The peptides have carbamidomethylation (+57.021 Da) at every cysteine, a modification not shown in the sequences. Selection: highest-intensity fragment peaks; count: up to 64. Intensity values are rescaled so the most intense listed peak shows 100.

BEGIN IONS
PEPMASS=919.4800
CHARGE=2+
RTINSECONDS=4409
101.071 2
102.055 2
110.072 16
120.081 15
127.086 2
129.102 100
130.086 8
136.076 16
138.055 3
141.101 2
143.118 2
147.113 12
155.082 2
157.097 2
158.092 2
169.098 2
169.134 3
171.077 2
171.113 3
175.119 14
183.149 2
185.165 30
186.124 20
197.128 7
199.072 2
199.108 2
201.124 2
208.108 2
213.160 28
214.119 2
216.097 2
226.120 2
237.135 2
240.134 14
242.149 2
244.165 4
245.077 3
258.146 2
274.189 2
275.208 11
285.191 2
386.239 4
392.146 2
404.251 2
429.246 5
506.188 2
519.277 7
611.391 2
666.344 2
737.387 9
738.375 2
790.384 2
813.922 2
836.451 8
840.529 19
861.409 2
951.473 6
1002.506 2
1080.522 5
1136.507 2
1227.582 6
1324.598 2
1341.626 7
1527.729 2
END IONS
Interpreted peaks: 102.06 (Imm-E), 120.08 (Imm-F), 129.10 (y(1)-H2O), 130.09 (y(1)-NH3), 147.11 (y(1)), 185.17 (a(2)), 213.16 (b(2)), 275.21 (y(2)), 285.19 (VGK internal), 386.24 (y(3)-H2O), 392.15 (FED internal), 404.25 (y(3)), 506.19 (NFED internal), 519.28 (y(4)), 611.39 (b(6)), 666.34 (y(5)), 737.39 (y(6)), 836.45 (y(7)), 951.47 (y(8)), 1080.52 (y(9)), 1227.58 (y(10)), 1324.60 (y(11)-NH3), 1341.63 (y(11))
Putative peptide: VLVGKNFEDVAFDEKK [90%]
Calculated mass: 1836.9622 Da | Precursor error: -9.1 ppm | Cleavages seen: 12 of 15 | Source protein: Protein disulfide-isomerase (P4HB, P07237) | Location: 371-386 | Taxon: Homo sapiens | Residues whose order the peaks leave open: V1-L2, V3-K5

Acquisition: Sampled organism(s): Homo sapiens. Experimental condition: material: primary fibroblasts; treatment: interleukin 1-beta; extract: cytoplasmic fraction; method: Q Exactive, data-dependent, label-free. For digestion, trypsin was used. The technique used to fragment the peptides was HCD.